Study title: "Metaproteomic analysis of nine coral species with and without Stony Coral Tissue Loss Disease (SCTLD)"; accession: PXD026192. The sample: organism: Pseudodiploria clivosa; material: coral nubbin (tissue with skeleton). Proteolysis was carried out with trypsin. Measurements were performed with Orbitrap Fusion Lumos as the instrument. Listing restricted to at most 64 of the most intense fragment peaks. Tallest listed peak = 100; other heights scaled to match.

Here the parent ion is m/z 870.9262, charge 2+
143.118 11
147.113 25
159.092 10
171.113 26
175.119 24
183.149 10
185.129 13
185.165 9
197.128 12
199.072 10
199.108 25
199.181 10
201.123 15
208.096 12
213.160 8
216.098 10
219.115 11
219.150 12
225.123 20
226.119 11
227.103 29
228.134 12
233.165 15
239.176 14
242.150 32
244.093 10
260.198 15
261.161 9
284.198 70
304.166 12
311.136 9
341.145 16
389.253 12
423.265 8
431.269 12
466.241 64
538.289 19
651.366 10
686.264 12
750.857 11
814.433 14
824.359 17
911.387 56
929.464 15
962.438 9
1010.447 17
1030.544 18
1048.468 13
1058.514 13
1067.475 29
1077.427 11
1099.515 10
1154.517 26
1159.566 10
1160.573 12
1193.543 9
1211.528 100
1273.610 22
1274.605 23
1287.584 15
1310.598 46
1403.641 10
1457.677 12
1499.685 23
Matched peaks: 466.241 [y(4)], 824.359 [y(8)], 911.387 [y(9) +S], 1010.447 [y(10) +V], 1067.475 [y(11) +G], 1154.517 [y(12) +S], 1211.528 [y(13) +G], 1310.598 [y(14) +V], 1457.677 [y(15) +F], 171.113 [b(2) +GL], 284.198 [b(3) +L], 431.269 [b(4) +F], 143.118 [a(2)], 233.165 [internal LF-CO], 244.093 [internal GGE], 261.161 [internal LF], 304.166 [internal FVG]
Candidate sequences: {"GLLFVGSGVSGGEDGARY": "fairly confident, 90%"}
Molecular formula: C76H117N21O26
Calculated monoisotopic mass: 1739.8479 Da
Error: -5.8 ppm
Backbone bonds with an ion: 10 of 17
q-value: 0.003
Observed mass: 1739.838 Da
Residues the ladder does not order: G1-L2, G11-D14, G15-Y18